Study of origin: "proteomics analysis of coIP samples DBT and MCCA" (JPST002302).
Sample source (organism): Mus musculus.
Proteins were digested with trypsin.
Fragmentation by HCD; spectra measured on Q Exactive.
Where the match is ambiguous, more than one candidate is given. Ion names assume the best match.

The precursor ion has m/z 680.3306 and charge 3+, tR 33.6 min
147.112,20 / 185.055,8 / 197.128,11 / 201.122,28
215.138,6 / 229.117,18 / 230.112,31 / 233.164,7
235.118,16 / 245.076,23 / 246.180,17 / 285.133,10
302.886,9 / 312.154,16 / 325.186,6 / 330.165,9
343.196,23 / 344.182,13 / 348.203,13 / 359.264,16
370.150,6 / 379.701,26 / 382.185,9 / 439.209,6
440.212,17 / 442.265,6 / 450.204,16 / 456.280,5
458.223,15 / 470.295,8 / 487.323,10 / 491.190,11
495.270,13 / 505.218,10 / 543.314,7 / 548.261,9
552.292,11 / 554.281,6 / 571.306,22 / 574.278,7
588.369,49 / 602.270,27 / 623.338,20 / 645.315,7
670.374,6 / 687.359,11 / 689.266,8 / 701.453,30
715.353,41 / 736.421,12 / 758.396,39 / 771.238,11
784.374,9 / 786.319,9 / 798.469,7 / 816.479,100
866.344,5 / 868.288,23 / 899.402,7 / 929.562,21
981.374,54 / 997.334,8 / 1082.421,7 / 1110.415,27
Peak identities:
- y7+, 816.479
- b8+, 981.374
- y5+, 588.369
- b6+, 715.353
- internal TQ, 230.112
- y6+, 701.453
- internal ID-CO, 201.122
- b9+, 1110.415
- internal PHFGY, 602.270
- internal LTQ, 343.196
- internal DE, 245.076
- y8+, 929.562
- y1+, 147.112
- internal ID, 229.117
- y2+, 246.180
- y3+, 359.264
- internal DLT-H2O, 312.154
- internal PH, 235.118
- internal DLTQ, 458.223
- b4+, 495.270
- b3+, 348.203
- internal LT-H2O, 197.128
- a6+, 687.359
- b8++, 491.190
- b5+, 552.292
- internal HFGY, 505.218
- internal HF, 285.133
- y4+, 487.323
- internal DLT, 330.165
- internal PHF, 382.185
- y4-NH3+, 470.295
- a9+, 1082.421
- y7-H2O+, 798.469
- internal PHFG, 439.209
- internal LTQ-H2O, 325.186
- internal LT, 215.138
- internal TQLV, 442.265
- b7+, 866.344
- y8-H2O++, 456.280
Peptide candidates:
1. IPHFGYC[Trioxidation]DEIDLTQLVK	probable, 90%
PTMs: trioxidation on C7
Calculated monoisotopic mass: 2037.9717 Da
Error: -0.9 ppm
Intensity explained: 71%
Backbone bonds with an ion: 14 of 16
Observed mass: 2037.970 Da